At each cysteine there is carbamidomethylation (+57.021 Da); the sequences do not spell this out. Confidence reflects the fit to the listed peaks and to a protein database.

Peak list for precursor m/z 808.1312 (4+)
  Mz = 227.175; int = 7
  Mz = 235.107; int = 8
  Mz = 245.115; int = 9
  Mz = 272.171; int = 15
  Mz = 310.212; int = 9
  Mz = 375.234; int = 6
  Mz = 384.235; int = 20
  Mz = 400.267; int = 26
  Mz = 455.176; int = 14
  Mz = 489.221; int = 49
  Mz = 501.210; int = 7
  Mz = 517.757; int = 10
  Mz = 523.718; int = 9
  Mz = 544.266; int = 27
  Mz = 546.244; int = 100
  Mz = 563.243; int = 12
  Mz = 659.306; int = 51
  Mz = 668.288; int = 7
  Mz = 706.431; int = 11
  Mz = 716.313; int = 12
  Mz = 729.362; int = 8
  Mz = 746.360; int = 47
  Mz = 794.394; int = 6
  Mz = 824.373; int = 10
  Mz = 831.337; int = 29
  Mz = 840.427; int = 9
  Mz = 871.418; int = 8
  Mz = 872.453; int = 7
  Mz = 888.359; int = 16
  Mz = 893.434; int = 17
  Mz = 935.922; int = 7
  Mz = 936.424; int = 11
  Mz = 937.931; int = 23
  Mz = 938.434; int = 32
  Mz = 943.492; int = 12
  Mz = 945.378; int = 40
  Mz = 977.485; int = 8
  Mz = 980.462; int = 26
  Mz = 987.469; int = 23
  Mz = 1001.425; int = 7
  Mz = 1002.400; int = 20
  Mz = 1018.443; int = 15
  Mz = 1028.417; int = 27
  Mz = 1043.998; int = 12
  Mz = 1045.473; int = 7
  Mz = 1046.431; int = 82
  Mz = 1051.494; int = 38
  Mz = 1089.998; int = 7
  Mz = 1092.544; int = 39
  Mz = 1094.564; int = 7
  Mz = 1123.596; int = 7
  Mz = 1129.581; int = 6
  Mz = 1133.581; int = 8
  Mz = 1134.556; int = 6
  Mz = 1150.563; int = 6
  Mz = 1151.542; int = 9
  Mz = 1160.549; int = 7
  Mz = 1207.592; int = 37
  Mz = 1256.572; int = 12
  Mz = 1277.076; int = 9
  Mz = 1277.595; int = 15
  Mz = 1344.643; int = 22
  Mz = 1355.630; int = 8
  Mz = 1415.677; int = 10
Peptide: RGGICN(+0.98)GDGGTPLVCEGLAHGVASFSLGPCGR, 95%
Modifications: deamidation on N6
Calculated mass: 3228.4863 Da
Backbone bonds with an ion: 20 of 31
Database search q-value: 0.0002
Protein match: Azurocidin (AZU1, P20160)
Location: 193-224
Taxon: Homo sapiens
Order not fixed by the main ion series: R1-I4, N6-G7, C15-L18, S26-L27, P29-R32
Ion assignments: {"internal SF": 235.107, "y4++": 245.115, "internal PLV": 310.212, "b4": 384.235, "y4": 489.221, "b11++": 523.718, "b5": 544.266, "y5": 546.244, "b12-H2O++": 563.243, "b7": 716.313, "y7": 746.360, "b8": 831.337, "b9": 888.359, "y8": 893.434, "y18++": 937.931, "y18++ M+1": 938.434, "b10": 945.378, "y9": 980.462, "y19++": 987.469, "b11-H2O": 1028.417, "y20++": 1043.998, "b11": 1046.431, "y10": 1051.494, "b22++": 1089.998, "y21++": 1092.544, "y22-NH3++": 1134.556, "y11": 1150.563, "y12": 1207.592, "b13": 1256.572, "b26-H2O++": 1277.076, "y13": 1344.643, "b14": 1355.630, "y14": 1415.677}

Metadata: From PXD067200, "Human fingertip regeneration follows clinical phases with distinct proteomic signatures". The sample analysed here came from Homo sapiens. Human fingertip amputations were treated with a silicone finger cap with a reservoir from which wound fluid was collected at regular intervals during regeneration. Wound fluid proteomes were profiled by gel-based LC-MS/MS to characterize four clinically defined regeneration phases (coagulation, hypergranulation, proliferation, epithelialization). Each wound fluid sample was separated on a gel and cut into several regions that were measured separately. Sample details: material: wound fluid; clinical group: fingertip amputation wound; treatment: silicone finger cap. The proteins underwent trypsin digestion. Source instrument: Q Exactive HF.